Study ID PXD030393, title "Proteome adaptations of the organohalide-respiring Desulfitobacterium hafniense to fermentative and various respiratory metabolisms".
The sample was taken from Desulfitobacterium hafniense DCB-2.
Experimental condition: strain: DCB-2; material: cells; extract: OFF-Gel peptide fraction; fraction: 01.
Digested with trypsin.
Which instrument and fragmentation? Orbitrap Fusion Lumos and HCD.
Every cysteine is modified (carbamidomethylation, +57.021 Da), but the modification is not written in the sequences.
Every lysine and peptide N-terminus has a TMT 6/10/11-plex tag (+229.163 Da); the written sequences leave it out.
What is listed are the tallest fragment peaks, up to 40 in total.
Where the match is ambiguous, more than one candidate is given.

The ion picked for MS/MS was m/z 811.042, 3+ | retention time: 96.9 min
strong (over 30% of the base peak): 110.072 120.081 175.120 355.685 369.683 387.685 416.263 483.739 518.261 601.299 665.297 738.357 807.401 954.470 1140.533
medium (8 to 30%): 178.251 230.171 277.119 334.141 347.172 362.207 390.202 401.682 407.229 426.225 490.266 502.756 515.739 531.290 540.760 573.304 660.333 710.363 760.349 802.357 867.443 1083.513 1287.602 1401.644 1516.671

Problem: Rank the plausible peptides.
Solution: {"CQM[+15.9949]HLDNFGEFFEDQIR": "secure"}

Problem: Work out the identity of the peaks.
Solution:
110.072,Imm-H
120.081,Imm-F
175.120,y1
230.171,intact tag
277.119,internal-EF
334.141,internal-FGE
362.207,a1
390.202,b1
401.682,b4^2+
416.263,y3
490.266,a2
515.739,b6^2+
518.261,b2
531.290,y4
601.299,b3-CH4SO
660.333,y5
665.297,b3
738.357,b4-CH4SO
802.357,b4
807.401,y6
954.470,y7
1083.513,y8
1140.533,y9
1287.602,y10
1401.644,y11
1516.671,y12

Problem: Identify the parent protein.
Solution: Cobalamin synthesis protein P47K (Dhaf_0046, B8FY10), residues 129 to 145.